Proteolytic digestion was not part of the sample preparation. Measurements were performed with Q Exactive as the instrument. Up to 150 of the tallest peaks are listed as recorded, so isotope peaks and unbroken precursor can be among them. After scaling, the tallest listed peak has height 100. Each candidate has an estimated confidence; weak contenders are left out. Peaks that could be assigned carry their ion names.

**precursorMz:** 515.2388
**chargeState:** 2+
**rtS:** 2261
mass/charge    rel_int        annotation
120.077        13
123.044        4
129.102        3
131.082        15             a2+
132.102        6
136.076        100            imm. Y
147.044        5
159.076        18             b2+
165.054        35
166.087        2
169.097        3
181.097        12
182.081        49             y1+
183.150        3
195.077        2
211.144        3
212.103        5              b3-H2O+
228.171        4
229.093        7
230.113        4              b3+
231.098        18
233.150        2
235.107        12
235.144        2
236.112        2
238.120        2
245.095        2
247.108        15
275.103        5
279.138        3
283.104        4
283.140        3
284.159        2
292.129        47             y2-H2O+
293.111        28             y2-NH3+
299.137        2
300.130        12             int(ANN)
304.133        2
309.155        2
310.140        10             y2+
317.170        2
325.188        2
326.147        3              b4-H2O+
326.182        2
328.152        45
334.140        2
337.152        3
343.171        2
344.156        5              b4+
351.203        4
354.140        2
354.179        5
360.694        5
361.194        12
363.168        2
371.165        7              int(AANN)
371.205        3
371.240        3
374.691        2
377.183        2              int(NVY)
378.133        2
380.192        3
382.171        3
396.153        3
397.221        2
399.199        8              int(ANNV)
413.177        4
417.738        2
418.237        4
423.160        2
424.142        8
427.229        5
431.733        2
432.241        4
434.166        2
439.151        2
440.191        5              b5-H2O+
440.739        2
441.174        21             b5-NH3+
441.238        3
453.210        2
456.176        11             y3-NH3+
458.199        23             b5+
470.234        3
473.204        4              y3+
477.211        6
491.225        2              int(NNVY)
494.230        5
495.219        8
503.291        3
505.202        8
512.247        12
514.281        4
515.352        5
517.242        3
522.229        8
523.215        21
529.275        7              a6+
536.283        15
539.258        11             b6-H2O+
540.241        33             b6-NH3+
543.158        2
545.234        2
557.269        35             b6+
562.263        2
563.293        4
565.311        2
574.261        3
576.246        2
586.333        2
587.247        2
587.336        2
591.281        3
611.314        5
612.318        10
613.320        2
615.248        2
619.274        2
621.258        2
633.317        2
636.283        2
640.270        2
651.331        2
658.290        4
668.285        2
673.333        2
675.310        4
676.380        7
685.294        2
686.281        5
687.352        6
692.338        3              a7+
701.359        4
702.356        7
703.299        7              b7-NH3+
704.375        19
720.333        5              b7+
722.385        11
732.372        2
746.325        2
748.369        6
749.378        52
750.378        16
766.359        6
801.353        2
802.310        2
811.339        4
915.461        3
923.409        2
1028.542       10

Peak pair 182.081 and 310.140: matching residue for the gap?
Spacing 128.059 -> glutamine (Q), residue mass 128.059.

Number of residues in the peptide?
Peptide length = 9 residues.

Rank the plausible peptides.
SAANNVYQY (very high)